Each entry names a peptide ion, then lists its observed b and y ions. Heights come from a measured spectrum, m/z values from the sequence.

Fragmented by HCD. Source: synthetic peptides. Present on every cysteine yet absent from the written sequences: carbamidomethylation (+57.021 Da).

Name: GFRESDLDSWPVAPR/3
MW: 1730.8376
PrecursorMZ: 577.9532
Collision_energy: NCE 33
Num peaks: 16
175.119 2 y1
270.169 32 y5(2+)
272.172 4 y2
343.209 14 y3
361.198 1 b3
442.277 16 y4
460.709 1 b8(2+)
539.330 100 y5
578.293 1 y10(2+)
692.300 12 b6
725.409 3 y6
805.384 4 b7
812.441 2 y7
920.411 18 b8
1007.443 18 b9
1193.522 4 b10

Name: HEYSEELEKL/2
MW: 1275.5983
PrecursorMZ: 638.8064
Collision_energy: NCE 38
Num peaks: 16
132.102 4 y1
260.197 49 y2
267.109 100 b2
316.187 2 y5(2+)
389.239 8 y3
430.172 25 b3
502.324 5 y4
517.204 12 b4
631.366 2 y5
646.247 34 b5
775.289 80 b6
847.441 4 y7
888.373 29 b7
1010.504 6 y8
1017.416 11 b8
1139.547 3 y9

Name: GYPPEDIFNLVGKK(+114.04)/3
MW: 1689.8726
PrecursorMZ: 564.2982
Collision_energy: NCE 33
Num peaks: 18
221.092 13 b2
261.156 34 y1
273.174 5 y4(2+)
318.145 3 b3
329.716 2 y5(2+)
389.251 37 y2
446.272 100 y3
545.341 71 y4
658.425 20 y5
687.375 16 y11(2+)
735.901 93 y12(2+)
772.351 4 b7
772.468 15 y6
919.536 9 y7
1032.620 4 y8
1147.647 4 y9
1276.690 2 y10
1373.742 2 y11

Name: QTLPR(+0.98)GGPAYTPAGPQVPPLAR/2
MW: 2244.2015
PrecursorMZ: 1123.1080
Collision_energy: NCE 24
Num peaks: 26
175.119 6 y1
230.114 1 b2
246.156 4 y2
343.198 3 b3
553.346 71 y5
597.336 1 b5
652.414 2 y6
654.357 1 b6
711.378 1 b7
767.922 1 y15(2+)
824.944 1 y17(2+)
877.525 5 y8
879.468 1 b9
934.547 10 y9
943.992 4 b19(2+)
952.013 100 y19(2+)
1008.555 13 y20(2+)
1042.532 7 b10
1102.637 41 y11
1143.579 10 b11
1203.684 21 y12
1311.669 3 b13
1366.748 6 y13
1534.838 7 y15
1591.859 3 y16
1692.870 8 b17

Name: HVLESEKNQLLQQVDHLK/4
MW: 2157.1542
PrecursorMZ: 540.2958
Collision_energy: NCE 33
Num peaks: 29
147.113 27 y1
237.135 53 b2
240.134 8 b4(2+)
260.197 9 y2
306.179 3 y5(2+)
350.219 13 b3
370.208 3 y6(2+)
397.256 26 y3
434.238 6 y7(2+)
469.241 14 b8(2+)
479.261 22 b4
490.780 5 y8(2+)
512.283 33 y4
533.270 100 b9(2+)
566.293 9 b5
589.812 57 b10(2+)
611.351 45 y5
646.354 23 b11(2+)
668.373 6 y11(2+)
695.336 29 b6
710.383 10 b12(2+)
732.420 3 y12(2+)
739.410 42 y6
774.412 4 b13(2+)
823.431 14 b7
840.457 5 y14(2+)
867.468 27 y7
937.474 5 b8
980.552 8 y8

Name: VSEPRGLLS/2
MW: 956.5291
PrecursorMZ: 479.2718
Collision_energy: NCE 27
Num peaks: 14
106.050 44 y1
187.108 34 b2
219.134 22 y2
321.700 3 y6(2+)
370.208 10 b7(2+)
413.203 5 b4
426.751 15 b8(2+)
429.738 5 y8(2+)
569.304 3 b5
642.393 96 y6
739.410 76 b7
771.436 51 y7
852.494 40 b8
858.468 100 y8

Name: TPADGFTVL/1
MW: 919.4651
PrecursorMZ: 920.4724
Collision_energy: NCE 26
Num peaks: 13
199.108 6 b2
231.170 3 y2
270.145 7 b3
332.218 3 y3
385.172 35 b4
442.193 18 b5
479.286 1 y4
589.262 73 b6
651.335 4 y6
690.309 65 b7
722.372 4 y7
789.378 100 b8
819.425 16 y8